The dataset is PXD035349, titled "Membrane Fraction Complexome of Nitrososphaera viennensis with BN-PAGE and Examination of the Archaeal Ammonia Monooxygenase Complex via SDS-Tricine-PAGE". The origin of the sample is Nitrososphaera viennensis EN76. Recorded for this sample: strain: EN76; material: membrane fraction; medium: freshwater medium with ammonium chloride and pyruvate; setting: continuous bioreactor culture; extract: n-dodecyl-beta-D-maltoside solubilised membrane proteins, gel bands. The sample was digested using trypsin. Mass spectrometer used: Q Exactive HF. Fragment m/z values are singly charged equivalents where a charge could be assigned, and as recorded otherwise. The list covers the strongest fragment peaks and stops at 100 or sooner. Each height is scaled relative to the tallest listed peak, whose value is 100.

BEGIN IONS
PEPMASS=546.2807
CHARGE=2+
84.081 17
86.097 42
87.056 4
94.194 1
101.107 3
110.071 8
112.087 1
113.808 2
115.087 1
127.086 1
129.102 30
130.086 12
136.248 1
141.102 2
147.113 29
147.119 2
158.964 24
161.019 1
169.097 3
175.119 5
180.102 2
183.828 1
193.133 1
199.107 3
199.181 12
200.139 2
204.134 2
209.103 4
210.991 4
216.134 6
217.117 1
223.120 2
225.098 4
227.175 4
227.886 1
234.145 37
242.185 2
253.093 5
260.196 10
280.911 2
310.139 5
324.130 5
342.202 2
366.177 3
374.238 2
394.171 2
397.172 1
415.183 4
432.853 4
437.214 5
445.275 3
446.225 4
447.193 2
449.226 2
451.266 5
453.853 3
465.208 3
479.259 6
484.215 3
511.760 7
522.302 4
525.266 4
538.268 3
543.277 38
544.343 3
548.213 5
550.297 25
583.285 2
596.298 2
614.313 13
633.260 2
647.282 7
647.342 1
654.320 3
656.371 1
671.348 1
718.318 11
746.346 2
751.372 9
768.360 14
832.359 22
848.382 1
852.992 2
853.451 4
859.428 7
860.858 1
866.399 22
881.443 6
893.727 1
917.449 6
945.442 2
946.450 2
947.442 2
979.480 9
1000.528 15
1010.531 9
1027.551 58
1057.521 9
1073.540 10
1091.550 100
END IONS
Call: M[Oxidation]REDVANLK
How sure: firm
Other possibilities: none found
Calculated monoisotopic mass: 1090.5441 Da; Error: +2.5 ppm; Bonds covered: 5 of 8; Protein: Putative Zinc uptake transporter, substrate-binding protein (NVIE_021010, A0A060HTA0); Position in protein: 308-316; Measured neutral mass: 1090.547 Da; Residues whose order the peaks leave open: M1-D4
Fragment assignments: y1 at 147.11 | y2 at 260.20 | y3 at 374.24 | y4 at 445.28 | y5 at 544.34 | b4 at 548.21 | b5 at 647.28 | b6 at 718.32 | b7 at 832.36 | b8 at 945.44 | y1-H2O at 129.10 | y1-NH3 at 130.09 | y2-H2O at 242.19 | b4-CH4SO at 484.22 | b5-CH4SO at 583.29 | b6-CH4SO at 654.32 | b7-CH4SO at 768.36 | b8-CH4SO at 881.44 | a8 at 917.45 | p at 1091.55 | imm K-NH3 at 84.08 | imm L/I at 86.10 | imm N at 87.06 | imm K at 101.11 | imm R-NH3 at 112.09 | b8 isotope at 946.45